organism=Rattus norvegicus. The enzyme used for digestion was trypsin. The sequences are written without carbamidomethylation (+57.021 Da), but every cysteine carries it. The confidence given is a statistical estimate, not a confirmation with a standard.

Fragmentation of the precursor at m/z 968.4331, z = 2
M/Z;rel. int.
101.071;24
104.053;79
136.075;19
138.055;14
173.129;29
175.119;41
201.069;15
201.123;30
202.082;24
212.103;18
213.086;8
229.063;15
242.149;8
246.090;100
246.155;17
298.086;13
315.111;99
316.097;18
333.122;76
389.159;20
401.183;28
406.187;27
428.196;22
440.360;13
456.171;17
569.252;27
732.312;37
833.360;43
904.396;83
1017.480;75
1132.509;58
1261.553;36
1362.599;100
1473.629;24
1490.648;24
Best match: MNSLQTEDIATYYCAR 99%
Modified residues: only the fixed ones; Calculated mass: 1934.8502 Da; Precursor error: +0.7 ppm; Explained intensity: 90%; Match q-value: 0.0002; Precursor neutral mass: 1934.852 Da; Residues the ladder does not order: M1-N2
Peak assignments: imm Q at 101.07; imm M at 104.05; imm Y at 136.08; int(SL-CO) at 173.13; y1 at 175.12; int(SL) at 201.12; int(NS) at 202.08; b2-NH3 at 229.06; int(LQ) at 242.15; b2 at 246.09; y2 at 246.16; b3-H2O at 315.11; b3-NH3 at 316.10; b3 at 333.12; y3-NH3 at 389.16; y3 at 406.19; b4-H2O at 428.20; y4 at 569.25; y5 at 732.31; y6 at 833.36; y7 at 904.40; y8 at 1017.48; y9 at 1132.51; y10 at 1261.55; y11 at 1362.60; y12-NH3 at 1473.63; y12 at 1490.65